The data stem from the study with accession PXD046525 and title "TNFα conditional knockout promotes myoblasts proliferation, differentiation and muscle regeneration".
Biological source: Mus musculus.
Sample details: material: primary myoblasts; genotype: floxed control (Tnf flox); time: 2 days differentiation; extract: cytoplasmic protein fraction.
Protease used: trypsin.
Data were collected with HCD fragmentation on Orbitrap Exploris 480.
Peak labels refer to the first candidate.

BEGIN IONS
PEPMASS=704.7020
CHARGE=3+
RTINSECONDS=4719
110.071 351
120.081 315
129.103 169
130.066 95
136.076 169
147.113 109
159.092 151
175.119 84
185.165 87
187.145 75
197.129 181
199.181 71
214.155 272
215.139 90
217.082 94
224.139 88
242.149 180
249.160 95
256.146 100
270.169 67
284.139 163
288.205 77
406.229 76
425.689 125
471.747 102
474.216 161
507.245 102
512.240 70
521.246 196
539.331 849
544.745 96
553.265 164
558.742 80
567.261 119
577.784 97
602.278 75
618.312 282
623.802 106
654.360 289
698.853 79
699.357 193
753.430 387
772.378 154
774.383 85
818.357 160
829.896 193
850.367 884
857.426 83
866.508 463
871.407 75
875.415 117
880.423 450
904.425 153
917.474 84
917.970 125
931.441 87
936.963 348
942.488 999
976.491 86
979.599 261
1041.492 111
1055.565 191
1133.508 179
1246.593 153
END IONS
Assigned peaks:
- Imm-Y, 136.08
- Imm-W, 159.09
- y1+, 175.12
- y5++, 270.17
- b7++, 425.69
- b8++, 474.22
- y5+, 539.33
- b9-NH3++, 558.74
- b9++, 567.26
- b10++, 623.80
- y6+, 654.36
- y7+, 753.43
- b7+, 850.37
- y8+, 866.51
- y9+, 979.60
- b9+, 1133.51
- b10+, 1246.59
Candidate peptides:
1. TRYEDANPWLLVDPVAPR (confidence 90%)
Mods: none
Theoretical neutral mass: 2111.0800 Da
Share of listed intensity explained: 37%
Bonds covered: 8 of 17
From protein: Multiple inositol polyphosphate phosphatase 1 (Minpp1, Q9Z2L6)
Residues: 51-68
Species: Mus musculus